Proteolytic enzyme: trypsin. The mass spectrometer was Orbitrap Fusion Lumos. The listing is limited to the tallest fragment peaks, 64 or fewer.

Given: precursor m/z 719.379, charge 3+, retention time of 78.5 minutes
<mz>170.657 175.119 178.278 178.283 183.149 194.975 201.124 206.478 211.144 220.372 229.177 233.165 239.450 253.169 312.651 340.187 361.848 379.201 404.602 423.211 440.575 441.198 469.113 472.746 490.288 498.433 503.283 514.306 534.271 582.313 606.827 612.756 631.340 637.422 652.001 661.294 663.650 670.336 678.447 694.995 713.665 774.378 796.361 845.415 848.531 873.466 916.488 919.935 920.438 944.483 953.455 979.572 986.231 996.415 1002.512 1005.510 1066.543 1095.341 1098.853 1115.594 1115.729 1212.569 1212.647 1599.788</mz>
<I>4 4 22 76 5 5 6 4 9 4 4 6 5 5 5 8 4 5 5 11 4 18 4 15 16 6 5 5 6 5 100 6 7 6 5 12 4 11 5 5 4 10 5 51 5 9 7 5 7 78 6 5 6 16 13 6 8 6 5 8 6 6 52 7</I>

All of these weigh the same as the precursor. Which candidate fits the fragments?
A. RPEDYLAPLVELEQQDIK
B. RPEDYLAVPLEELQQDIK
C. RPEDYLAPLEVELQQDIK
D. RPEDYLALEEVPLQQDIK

It's B: RPEDYLAVPLEELQQDIK.

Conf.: firm, 99%
What each peak is:
- internal-PL-CO, 183.149
- internal-PL, 211.144
- internal-PLE, 340.187
- b7++, 423.211
- b8++, 472.746
- y4, 503.283
- internal-PLEEL, 582.313
- y10++, 606.827
- y5, 631.340
- b5, 661.294
- b6, 774.378
- b7, 845.415
- y7, 873.466
- a8, 916.488
- b8, 944.483
- y8, 1002.512
- b17++, 1005.510
- y9, 1115.594
- y10, 1212.647